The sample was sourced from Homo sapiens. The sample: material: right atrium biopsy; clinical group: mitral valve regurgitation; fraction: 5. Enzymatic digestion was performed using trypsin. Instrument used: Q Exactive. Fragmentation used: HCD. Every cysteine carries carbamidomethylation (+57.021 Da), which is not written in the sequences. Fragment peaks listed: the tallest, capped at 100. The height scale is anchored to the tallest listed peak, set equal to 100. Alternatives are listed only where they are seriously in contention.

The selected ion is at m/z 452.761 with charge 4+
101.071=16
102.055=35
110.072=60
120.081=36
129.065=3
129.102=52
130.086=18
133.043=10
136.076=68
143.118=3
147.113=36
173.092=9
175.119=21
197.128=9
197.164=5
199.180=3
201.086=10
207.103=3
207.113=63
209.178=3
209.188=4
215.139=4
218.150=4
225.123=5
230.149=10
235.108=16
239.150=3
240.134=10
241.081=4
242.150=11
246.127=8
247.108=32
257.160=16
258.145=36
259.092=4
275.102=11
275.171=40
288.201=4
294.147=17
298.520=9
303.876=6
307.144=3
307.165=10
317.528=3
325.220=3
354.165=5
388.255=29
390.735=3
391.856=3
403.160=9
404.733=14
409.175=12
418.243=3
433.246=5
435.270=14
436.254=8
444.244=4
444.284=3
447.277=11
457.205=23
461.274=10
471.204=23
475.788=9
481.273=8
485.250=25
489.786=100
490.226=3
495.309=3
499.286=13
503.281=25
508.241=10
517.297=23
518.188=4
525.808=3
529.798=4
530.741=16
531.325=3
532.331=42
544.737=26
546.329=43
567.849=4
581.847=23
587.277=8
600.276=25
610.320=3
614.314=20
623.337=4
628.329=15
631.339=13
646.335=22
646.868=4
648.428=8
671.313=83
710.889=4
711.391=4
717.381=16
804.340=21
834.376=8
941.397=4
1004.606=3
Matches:
1) KRILHCLGLAEEIQK (99%)
PTMs: only the fixed ones
Matched intensity: 43%
Backbone bonds with an ion: 10 of 14
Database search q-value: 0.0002
Source protein: Biliverdin reductase A (BLVRA, P53004)
Residues: 276-290
Protein's organism: Homo sapiens
Precursor neutral mass: 1807.015 Da
Residues the ladder does not order: K1-H5
Annotation: 101.071 imm. Q; 102.055 imm. E; 110.072 imm. H; 129.102 y1-H2O; 130.086 y1-NH3; 133.043 imm. C(cam); 147.113 y1; 242.150 internal GLA; 257.160 y2-H2O; 258.145 y2-NH3; 275.171 y2; 388.255 y3; 404.733 b6++; 444.244 y8++; 461.274 b7++; 481.273 b8-NH3++; 489.786 b8++; 499.286 y4-H2O; 517.297 y4; 546.329 b9++; 581.847 b10++; 628.329 y5-H2O; 646.335 y5; 648.428 b5; 710.889 b12++; 711.391 b12++ 13C; 717.381 y6
Apparently also in the isolation window: AYADFYR, charge 2, m/z 453.21; its peaks: 175.119 y1; 235.108 b2; 485.250 y3; 600.276 y4; 671.313 y5; 834.376 y6